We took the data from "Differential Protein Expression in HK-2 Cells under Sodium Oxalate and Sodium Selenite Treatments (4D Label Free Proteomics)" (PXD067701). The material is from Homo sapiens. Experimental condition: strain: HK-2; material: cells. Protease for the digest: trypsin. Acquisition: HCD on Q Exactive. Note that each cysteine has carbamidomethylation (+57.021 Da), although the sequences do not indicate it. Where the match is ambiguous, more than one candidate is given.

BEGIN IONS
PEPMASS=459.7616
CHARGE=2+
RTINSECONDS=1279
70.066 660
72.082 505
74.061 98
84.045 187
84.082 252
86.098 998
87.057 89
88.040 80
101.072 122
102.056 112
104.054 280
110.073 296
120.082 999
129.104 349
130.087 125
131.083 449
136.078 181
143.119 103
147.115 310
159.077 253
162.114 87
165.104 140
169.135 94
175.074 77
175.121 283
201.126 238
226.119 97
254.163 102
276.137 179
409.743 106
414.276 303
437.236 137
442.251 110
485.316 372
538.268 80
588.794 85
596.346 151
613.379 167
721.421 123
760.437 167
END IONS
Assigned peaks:
m/z 147.115: y1 +K
m/z 414.276: y4 +PAV
m/z 485.316: y5 +A
m/z 613.379: y6 +Q
m/z 760.437: y7 +F
m/z 159.077: b2 +SA
m/z 129.104: y1-H2O
m/z 130.087: y1-NH3
m/z 596.346: y6-NH3
m/z 131.083: a2
m/z 276.137: int(FQ)
m/z 70.066: imm P
m/z 72.082: imm V
m/z 84.045: imm Q-NH3
m/z 84.082: imm K-NH3
m/z 101.072: imm Q
m/z 120.082: imm F
Peptide: SAFQAPAVK
Probability correct: 99%
Modified residues: none
Explained intensity: 58%
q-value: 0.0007
Protein match: Translocating chain-associated membrane protein 1 (TRAM1, Q15629)
Residues: 327-335
Species: Homo sapiens
Precursor neutral mass: 917.509 Da
Peptide ends: one end was not made by the enzyme
Residues whose order the peaks leave open: S1-A2, P6-V8